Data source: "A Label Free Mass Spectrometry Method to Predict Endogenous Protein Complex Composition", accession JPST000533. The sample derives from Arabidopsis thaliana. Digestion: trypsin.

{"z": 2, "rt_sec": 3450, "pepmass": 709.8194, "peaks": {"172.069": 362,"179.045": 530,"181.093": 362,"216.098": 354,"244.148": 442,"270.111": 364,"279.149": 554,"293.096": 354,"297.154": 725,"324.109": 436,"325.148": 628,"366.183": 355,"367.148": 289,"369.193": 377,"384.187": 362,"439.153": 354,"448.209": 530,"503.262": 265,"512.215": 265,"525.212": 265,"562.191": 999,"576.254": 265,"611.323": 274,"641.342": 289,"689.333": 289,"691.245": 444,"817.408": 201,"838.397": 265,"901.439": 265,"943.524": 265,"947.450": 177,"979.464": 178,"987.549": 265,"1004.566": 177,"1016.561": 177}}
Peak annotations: 293.096 is y3 | 562.191 is y6 | 691.245 is y7 | 172.069 is b2 | 325.148 is b4-NH3 | 611.323 is b7-H2O | 270.111 is PDG internal
Possible sequences:
#1 GNGLLSSVEPDGGGC(cam) (90%)
Calculated monoisotopic mass: 1417.6144 Da; Error: +7.0 ppm; Bonds covered: 4 of 14; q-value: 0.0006; Neutral mass: 1417.624 Da